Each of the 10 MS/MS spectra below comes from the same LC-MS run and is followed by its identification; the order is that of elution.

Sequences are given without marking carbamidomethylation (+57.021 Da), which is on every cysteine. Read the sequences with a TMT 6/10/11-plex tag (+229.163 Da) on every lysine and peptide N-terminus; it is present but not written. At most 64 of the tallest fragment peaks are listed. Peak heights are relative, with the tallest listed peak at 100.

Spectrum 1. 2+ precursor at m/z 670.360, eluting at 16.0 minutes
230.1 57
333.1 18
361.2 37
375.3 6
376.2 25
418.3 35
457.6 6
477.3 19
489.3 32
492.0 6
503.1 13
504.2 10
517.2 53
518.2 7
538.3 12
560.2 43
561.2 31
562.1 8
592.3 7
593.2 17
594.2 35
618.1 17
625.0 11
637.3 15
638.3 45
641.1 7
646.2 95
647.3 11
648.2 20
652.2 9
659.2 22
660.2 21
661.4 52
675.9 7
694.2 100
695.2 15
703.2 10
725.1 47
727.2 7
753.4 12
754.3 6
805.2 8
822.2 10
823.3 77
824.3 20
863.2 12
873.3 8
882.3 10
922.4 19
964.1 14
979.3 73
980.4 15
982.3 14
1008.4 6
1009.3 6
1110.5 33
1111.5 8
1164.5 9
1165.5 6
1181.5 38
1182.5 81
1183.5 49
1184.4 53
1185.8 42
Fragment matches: y1 at 376.2, y2 at 477.3, y3 at 637.3, y4 at 694.2, y5 at 823.3, y6 at 922.4, y7 at 979.3, b1 at 361.2, b3 at 517.2, b4 at 646.2, b5 at 703.2, b6 at 863.2, y5-H2O at 805.2, a1 at 333.1, a3 at 489.3, prec-H2O++ at 661.4, b3 iso1 at 518.2, b4 iso1 at 647.3, y4 iso1 at 695.2, y5 iso1 at 824.3, y7 iso1 at 980.4
Top hit: MGVEGCTK (almost certain)
Bonds covered: 7 of 7; Stretches of unproven order: none

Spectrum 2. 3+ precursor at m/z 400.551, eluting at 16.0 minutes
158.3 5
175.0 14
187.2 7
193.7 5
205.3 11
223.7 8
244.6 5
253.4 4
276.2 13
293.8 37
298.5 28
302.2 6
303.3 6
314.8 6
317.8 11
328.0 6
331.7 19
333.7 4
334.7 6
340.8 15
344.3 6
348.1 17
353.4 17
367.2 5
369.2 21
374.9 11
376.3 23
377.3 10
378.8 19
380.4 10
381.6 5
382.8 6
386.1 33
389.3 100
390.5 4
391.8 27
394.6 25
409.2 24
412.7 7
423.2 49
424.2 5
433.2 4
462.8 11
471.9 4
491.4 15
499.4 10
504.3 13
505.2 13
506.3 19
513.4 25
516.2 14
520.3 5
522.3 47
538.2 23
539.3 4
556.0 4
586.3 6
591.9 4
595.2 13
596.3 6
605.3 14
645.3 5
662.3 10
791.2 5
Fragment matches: y1 at 175.0, y2 at 276.2, y3 at 423.2, y4 at 538.2, b1 at 386.1, b3 at 662.3, b3++ at 331.7, b4++ at 389.3, b5++ at 462.8, b6++ at 513.4, b2-NH3 at 516.2, b3-NH3 at 645.3, b4-H2O++ at 380.4, b6-H2O++ at 504.3, prec-H2O+++ at 394.6, y3 iso1 at 424.2, y4 iso1 at 539.3
Top hit: RFEDFTR (almost certain)
Bonds covered: 5 of 6; Stretches of unproven order: F2-E3

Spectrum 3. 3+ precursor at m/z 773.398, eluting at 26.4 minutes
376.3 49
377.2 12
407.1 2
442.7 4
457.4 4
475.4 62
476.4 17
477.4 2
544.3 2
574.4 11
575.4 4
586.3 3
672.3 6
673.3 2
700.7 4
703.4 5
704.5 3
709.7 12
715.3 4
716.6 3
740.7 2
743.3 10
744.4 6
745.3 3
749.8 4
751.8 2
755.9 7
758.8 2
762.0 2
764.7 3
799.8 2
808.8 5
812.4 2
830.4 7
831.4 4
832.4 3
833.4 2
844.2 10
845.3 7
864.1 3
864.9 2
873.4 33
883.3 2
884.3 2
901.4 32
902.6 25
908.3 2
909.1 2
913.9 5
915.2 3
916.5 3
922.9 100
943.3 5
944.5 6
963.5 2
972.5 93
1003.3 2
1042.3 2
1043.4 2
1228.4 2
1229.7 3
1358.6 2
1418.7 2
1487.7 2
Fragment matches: y1 at 376.3, y2 at 475.4, y3 at 574.4, y4 at 703.4, y10++ at 709.7, b3 at 544.3, b5 at 672.3, b6 at 743.3, b7 at 830.4, b8 at 901.4, b15++ at 873.4, b16++ at 922.9, y6-NH3 at 944.5, y1 iso1 at 377.2, y2 iso1 at 476.4, y3 iso1 at 575.4, b5 iso1 at 673.3, y4 iso1 at 704.5, b7 iso1 at 831.4
Top hit: QADGAASAPTEEEEEVVK (almost certain)
Bonds covered: 9 of 17; Stretches of unproven order: Q1-D3, G4-A5, P9-E14

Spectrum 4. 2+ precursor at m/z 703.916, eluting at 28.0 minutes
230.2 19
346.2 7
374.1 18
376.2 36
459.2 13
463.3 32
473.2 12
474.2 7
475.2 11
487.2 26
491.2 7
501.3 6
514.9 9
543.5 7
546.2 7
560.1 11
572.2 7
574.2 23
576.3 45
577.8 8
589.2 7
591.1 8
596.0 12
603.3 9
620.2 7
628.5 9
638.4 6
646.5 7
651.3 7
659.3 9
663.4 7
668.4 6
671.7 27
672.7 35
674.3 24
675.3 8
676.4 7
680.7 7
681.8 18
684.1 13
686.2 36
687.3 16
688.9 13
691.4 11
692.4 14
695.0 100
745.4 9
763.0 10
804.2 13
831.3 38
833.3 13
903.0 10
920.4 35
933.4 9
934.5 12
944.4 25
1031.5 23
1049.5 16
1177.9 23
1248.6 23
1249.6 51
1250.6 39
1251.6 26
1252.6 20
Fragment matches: y1 at 376.2, y2 at 463.3, y3 at 576.3, y5 at 833.3, y6 at 920.4, b2 at 374.1, b3 at 487.2, b4 at 574.2, b6 at 831.3, b7 at 944.4, b8 at 1031.5, a2 at 346.2, a3 at 459.2, a4 at 546.2, a5 at 674.3, prec-H2O++ at 695.0
Top hit: GSLSQELSK (almost certain)
Bonds covered: 6 of 8; Stretches of unproven order: G1-S2, Q5-E6

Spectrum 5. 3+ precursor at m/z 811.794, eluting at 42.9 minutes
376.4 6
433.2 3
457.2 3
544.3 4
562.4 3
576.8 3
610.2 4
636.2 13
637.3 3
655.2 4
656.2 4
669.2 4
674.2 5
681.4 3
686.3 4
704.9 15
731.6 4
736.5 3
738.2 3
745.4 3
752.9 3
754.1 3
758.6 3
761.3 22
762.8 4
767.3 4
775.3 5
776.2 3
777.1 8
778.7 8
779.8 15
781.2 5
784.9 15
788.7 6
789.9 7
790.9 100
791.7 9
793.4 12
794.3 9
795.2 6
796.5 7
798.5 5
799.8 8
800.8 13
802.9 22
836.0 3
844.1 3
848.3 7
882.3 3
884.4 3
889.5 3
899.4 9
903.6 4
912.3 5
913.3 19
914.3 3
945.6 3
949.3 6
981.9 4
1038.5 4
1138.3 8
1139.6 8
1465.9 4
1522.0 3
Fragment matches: y3 at 636.2, y5 at 848.3, y10++ at 775.3, y12++ at 889.5, y14++ at 981.9, y15++ at 1038.5, b4 at 656.2, b6 at 884.4, b11++ at 793.4, b13++ at 899.4, b11-NH3++ or b11-H2O++ at 784.9, y3 iso1 at 637.3
Top hit: QLGQVEIGSSKPDMEK (highly likely)
Bonds covered: 6 of 15; Stretches of unproven order: G3-Q4, V5-E6, I7-K11, P12-D13, M14-K16

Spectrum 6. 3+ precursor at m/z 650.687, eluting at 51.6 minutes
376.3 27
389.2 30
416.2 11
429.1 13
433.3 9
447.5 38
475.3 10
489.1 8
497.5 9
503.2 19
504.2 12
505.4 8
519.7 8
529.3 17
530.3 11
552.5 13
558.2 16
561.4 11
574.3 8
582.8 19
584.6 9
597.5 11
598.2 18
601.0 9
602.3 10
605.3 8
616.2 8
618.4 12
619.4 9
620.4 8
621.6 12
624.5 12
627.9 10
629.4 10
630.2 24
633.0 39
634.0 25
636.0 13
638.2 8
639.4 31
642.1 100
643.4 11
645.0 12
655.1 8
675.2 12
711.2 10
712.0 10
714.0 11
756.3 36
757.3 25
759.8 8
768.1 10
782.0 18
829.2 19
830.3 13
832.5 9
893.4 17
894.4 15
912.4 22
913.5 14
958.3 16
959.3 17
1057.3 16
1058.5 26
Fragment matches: y3 at 416.2, y5 at 642.1, y6 at 756.3, y7 at 893.4, y7++ at 447.5, y9++ at 561.4, b2 at 503.2, b5 at 829.2, b6 at 958.3, b7 at 1057.3, b9++ at 655.1, b10++ at 711.2, y4 or b7++ at 529.3, b5 iso1 at 830.3
Top hit: CLPNDEVHNLIQLR (almost certain)
Bonds covered: 8 of 13; Stretches of unproven order: C1-L2, P3-D5, Q12-R14

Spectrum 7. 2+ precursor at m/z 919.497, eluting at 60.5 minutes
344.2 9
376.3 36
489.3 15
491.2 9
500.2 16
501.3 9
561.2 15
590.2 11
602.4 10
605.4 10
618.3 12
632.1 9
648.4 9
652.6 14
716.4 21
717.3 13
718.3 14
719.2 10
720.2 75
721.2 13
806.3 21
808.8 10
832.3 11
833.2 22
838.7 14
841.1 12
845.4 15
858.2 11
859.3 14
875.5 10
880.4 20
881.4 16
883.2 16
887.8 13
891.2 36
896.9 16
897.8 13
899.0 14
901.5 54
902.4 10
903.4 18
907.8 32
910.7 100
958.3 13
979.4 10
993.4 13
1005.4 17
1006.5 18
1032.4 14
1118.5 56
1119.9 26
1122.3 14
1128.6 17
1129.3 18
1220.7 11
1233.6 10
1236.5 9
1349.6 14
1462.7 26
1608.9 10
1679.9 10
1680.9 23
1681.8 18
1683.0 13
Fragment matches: y1 at 376.3, y2 at 489.3, y3 at 602.4, y4 at 716.4, y5 at 845.4, y6 at 1005.4, y7 at 1118.5, y8 at 1233.6, b1 at 344.2, b2 at 491.2, b3 at 605.4, b4 at 720.2, b5 at 833.2, b6 at 993.4, b7 at 1122.3, b8 at 1236.5, b9 at 1349.6, b10 at 1462.7, prec-H2O++ at 910.7, b4 iso1 at 721.2
Top hit: NFNDLCENLLK (almost certain)
Bonds covered: 10 of 10; Stretches of unproven order: none

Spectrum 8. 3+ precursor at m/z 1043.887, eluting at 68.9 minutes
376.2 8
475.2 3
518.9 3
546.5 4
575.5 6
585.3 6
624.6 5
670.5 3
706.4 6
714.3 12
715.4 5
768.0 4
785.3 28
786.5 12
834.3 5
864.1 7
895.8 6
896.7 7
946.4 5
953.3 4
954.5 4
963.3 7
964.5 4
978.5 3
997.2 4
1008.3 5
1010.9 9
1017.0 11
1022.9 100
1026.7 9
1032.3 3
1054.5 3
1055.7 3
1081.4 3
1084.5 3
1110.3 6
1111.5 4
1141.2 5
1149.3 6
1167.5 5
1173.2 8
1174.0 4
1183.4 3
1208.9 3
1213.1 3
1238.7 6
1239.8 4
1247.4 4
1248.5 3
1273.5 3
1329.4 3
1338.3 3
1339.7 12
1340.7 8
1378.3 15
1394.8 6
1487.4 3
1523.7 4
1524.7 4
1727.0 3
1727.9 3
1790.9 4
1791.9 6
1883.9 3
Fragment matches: y1 at 376.2, y2 at 475.2, y4 at 706.4, y5 at 834.3, y6 at 963.3, y7 at 1110.3, y8 at 1247.4, y10 at 1523.7, y13 at 1790.9, y13++ at 895.8, y19++ at 1173.2, b3 at 585.3, b4 at 714.3, b5 at 785.3, b7 at 953.3, b8 at 1054.5, b9 at 1167.5, b10 at 1238.7, b11 at 1339.7, b17++ at 1010.9, b4 iso1 at 715.4, b5 iso1 at 786.5, y7 iso1 at 1111.5, b10 iso1 at 1239.8, y8 iso1 at 1248.5, b11 iso1 at 1340.7, y10 iso1 at 1524.7
Top hit: IIEEAPATIATPAVFEHM[+15.9949]EQCAVK (almost certain)
Bonds covered: 16 of 23; Stretches of unproven order: I1-E3, P6-A7, P12-V14, F15-E16, C21-A22

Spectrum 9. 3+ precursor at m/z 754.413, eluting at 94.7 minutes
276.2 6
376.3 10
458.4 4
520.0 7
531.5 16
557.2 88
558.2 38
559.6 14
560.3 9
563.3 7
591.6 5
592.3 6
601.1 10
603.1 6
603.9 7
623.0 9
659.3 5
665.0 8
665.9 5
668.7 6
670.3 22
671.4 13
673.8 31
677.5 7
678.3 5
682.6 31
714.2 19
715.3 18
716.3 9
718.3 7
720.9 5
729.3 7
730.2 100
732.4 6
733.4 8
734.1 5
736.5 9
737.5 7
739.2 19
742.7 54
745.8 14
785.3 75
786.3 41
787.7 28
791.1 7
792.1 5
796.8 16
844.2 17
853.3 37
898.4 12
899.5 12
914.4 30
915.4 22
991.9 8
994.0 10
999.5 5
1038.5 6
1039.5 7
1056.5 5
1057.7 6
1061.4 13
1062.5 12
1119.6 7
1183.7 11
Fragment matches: y2 at 276.2, y5 at 557.2, y6 at 670.3, y8 at 898.4, y9 at 999.5, y10 at 1056.5, b4 at 714.2, b6 at 914.4, b7 at 1061.4, b9++ at 603.1, b11++ at 682.6, b13++ at 796.8, b14++ at 853.3, b17++ at 994.0, y10-H2O at 1038.5, y10-NH3 at 1039.5, y11-H2O++ at 563.3, b3 or y12++ at 601.1, y14++ or b12++ at 739.2, y7 or b5 at 785.3, b13-H2O++ or b13-NH3++ at 787.7, y5 iso1 at 558.2, b6 iso1 at 915.4
Top hit: EELLAEFGSGTLDLPALTR (almost certain)
Bonds covered: 9 of 18; Stretches of unproven order: E1-L4, A5-E6, G8-S9, L12-D13, P15-L17, T18-R19

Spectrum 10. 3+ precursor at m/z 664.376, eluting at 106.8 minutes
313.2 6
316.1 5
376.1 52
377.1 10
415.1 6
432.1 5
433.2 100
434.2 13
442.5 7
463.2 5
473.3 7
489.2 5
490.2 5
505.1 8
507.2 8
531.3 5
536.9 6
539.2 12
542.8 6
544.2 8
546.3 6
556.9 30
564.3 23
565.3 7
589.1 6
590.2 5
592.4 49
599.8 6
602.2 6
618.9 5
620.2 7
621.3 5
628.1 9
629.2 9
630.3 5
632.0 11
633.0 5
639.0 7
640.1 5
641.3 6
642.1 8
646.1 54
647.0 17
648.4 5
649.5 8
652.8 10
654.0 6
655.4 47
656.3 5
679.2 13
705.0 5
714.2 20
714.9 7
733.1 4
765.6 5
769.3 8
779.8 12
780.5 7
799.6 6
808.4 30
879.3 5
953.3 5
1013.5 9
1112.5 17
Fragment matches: y1 at 376.1, y2 at 433.2, y3 at 564.3, y4 at 679.2, y6 at 879.3, b5 at 769.3, b7 at 1013.5, b7++ at 507.2, b8 at 1112.5, b8++ at 556.9, b9++ at 592.4, b11++ at 714.2, b12++ at 779.8, y2-H2O at 415.1, y5 or b13++ at 808.4, y1 iso1 at 377.1, y2 iso1 at 434.2, y3 iso1 at 565.3
Top hit: ITVLLDEVAEDMGK (almost certain)
Bonds covered: 8 of 13; Stretches of unproven order: I1-L5, D6-E7

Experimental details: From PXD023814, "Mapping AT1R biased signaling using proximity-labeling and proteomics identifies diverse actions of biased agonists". The sample under study is from Homo sapiens. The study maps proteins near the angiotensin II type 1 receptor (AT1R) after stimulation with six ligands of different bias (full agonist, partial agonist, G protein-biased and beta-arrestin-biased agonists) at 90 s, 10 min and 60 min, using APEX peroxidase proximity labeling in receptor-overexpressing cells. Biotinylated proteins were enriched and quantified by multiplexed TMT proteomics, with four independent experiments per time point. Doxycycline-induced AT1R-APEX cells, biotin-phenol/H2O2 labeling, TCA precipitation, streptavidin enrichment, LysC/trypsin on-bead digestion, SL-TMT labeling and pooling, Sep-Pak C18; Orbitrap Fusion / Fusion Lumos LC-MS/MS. Conditions of this sample: material: cells (streptavidin-enriched proximity-labeled proteins); genotype: doxycycline-inducible AT1R-APEX overexpression; extract: biotin-streptavidin enrichment; method: TMT multiplexed labeling, Orbitrap. Peptides were generated by digestion with trypsin. Fragmentation technique: CID. Fragment tolerance: 0.5 m/z.